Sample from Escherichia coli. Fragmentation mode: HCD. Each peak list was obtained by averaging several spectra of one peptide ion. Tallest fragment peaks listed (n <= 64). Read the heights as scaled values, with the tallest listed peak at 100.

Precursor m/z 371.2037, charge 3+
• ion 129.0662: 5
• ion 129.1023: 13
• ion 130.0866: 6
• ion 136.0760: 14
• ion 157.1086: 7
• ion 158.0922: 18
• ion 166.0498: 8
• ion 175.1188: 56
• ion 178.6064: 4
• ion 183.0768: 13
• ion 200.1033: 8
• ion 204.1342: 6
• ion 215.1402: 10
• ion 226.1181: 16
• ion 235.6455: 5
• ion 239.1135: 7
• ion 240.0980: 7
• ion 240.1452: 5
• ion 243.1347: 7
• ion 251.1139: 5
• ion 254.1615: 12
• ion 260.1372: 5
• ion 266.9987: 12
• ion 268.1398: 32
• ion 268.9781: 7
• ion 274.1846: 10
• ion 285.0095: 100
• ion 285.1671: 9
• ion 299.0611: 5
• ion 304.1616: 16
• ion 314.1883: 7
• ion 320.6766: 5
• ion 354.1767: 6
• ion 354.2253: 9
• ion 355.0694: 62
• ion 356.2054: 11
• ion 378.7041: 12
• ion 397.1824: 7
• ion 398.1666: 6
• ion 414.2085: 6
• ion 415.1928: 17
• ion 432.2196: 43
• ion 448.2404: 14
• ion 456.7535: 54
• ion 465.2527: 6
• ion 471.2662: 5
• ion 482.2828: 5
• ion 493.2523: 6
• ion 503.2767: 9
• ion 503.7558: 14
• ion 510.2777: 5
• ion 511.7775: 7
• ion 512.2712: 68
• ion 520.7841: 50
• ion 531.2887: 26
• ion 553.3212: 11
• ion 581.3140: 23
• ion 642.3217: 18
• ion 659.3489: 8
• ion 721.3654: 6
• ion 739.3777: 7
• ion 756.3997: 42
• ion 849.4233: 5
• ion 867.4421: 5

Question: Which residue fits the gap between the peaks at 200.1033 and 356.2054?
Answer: gap=156.1021; residue=arginine (R); residue mass=156.1011

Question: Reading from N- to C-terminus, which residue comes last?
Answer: R (arginine).

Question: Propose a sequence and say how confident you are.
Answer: AQRPQVQER [confident]

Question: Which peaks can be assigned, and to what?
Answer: 157.1086 y1-H2O, 158.0922 y1-NH3, 175.1188 y1, 178.6064 b3^2+, 183.0768 b2-NH3, 200.1033 b2, 226.1181 int. PQ, 254.1615 int. RP, 285.1671 int. QR, 304.1616 y2, 356.2054 b3, 378.7041 y6^2+, 414.2085 y3-H2O, 415.1928 y3-NH3, 432.2196 y3, 448.2404 y7-NH3^2+, 456.7535 y7^2+, 510.2777 int. QRPQ, 511.7775 y8-H2O^2+, 512.2712 y8-NH3^2+, 520.7841 y8^2+, 531.2887 y4, 553.3212 a5, 581.3140 b5, 642.3217 y5-NH3, 659.3489 y5, 739.3777 y6-NH3, 756.3997 y6

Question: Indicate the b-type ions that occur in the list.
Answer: b2, b3 and b5.

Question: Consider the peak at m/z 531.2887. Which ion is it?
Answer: Identity of m/z 531.2887: y4 - the last 4 residues (VQER), charge 1+.